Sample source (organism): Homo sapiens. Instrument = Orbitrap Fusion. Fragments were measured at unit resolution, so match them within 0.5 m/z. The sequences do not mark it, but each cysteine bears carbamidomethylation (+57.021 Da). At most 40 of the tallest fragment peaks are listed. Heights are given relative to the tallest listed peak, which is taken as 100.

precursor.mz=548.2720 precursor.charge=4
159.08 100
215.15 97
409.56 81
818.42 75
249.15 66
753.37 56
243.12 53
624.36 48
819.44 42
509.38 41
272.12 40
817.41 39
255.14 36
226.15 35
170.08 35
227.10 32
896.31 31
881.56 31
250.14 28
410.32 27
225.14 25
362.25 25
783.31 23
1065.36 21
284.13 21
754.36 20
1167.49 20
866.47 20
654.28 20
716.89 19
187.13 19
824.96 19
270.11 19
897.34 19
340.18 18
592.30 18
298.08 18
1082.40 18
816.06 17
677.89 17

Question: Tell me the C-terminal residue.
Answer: Residue: lysine (K).

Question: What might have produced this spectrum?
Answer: IEWLESHQDADIEDFK(+8.01)AK(+8.01)
Conf.: very strong

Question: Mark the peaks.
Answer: 159.08: W immonium; 215.15: a2; 225.14: b2-H2O; 226.15: y2; 243.12: b2; 255.14: y4++; 362.25: y3; 509.38: y4; 624.36: y5; 716.89: y12++; 753.37: y6; 754.36: y6 iso1; 816.06: y14-H2O++; 824.96: y14++; 866.47: y7; 881.56: y15++; 1167.49: y10

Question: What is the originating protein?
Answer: Endoplasmic reticulum chaperone BiP (HSPA5, P11021), residues 602 to 619.

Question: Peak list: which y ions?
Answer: y2, y3, y4, y5, y6, y7, y10, y12, y14 and y15.

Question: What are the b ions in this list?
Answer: b2.